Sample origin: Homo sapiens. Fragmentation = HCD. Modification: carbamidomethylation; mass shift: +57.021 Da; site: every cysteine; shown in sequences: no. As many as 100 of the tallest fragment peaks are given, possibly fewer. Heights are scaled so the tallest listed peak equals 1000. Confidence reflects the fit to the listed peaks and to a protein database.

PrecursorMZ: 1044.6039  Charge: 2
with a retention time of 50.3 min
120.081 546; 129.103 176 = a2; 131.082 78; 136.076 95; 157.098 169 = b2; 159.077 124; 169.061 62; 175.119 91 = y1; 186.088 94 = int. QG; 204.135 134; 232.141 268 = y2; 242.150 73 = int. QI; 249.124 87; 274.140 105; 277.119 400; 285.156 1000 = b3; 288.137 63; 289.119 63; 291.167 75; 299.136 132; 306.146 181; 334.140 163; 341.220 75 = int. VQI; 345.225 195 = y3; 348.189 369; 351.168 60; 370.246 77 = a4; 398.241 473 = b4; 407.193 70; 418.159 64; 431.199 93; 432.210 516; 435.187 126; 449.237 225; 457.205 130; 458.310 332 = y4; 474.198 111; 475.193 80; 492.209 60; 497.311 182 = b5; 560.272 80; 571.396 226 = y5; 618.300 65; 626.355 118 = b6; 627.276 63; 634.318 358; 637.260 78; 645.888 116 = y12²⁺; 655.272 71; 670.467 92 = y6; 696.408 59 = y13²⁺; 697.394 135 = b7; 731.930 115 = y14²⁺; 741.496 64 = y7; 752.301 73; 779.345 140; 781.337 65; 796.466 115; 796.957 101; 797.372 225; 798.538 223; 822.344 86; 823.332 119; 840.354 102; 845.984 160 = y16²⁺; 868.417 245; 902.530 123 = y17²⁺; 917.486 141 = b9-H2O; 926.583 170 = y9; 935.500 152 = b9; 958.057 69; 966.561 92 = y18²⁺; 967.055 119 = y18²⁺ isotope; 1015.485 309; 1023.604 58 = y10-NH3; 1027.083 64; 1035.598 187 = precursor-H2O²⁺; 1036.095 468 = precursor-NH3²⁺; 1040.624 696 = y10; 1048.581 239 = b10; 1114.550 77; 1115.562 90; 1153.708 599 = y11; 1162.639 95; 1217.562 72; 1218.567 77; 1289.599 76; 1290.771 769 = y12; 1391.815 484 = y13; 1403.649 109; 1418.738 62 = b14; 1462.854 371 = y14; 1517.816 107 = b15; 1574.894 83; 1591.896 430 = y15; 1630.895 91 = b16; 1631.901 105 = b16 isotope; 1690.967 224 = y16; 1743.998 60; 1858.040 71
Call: GVQIVEATHLNQGAVILLGR
Reliability: 0.99
PTMs: none
Elemental formula: C92H158N28O27
Error: +3.9 ppm
Protein: Kinesin-like protein KIF16B (KIF16B, Q96L93)
Species: Homo sapiens
Precursor neutral mass: 2087.193 Da
Order not shown by the fragments: G1-V2, Q12-G13